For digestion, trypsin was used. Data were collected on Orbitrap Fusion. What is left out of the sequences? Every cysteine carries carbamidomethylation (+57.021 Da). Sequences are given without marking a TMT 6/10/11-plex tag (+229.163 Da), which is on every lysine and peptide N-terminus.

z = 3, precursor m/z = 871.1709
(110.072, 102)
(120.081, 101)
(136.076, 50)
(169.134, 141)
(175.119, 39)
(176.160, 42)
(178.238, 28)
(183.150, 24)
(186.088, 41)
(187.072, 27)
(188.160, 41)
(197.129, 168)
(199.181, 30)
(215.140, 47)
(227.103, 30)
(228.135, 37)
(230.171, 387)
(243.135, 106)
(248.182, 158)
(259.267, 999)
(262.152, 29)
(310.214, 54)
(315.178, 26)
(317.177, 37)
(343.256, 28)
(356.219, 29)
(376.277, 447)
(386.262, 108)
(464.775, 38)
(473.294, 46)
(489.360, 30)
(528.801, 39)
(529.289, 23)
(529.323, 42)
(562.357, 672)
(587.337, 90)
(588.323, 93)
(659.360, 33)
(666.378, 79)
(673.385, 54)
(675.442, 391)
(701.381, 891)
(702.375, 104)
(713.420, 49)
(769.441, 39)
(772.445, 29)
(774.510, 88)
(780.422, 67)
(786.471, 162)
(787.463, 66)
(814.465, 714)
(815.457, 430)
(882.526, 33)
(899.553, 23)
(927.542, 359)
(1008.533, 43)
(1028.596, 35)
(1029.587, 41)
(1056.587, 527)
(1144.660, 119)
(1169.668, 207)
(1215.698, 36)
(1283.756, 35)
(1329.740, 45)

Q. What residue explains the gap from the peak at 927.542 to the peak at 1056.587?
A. The distance between the peaks is 129.045, which fits the residue mass of glutamate (E), 129.043.

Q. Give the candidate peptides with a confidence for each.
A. GVSNNIIELINASGEPVIWK (confidence 0.99)

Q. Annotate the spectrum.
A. internal-PV-CO at 169.134; internal-NA at 186.088; internal-GE at 187.072; internal-PV at 197.129; internal-IE-CO at 215.140; internal-EP at 227.103; internal-NI at 228.135; whole tag at 230.171; internal-IE at 243.135; internal-PVI at 310.214; internal-IIE at 356.219; y1 at 376.277; b2 at 386.262; b3 at 473.294; y7^2 at 529.323; y2 at 562.357; b4 at 587.337; a5 at 673.385; y3 at 675.442; b5 at 701.381; y4 at 774.510; a6 at 786.471; b6 at 814.465; a7 at 899.553; b7 at 927.542; a8 at 1028.596; b8 at 1056.587; y8 at 1144.660; b9 at 1169.668; y9 at 1215.698; y10 at 1329.740

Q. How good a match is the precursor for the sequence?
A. Theoretical m/z 871.1668; mass error +4.7 ppm.

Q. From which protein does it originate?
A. Uncharacterized protein YwrJ (ywrJ, O05223), residues 196 to 215.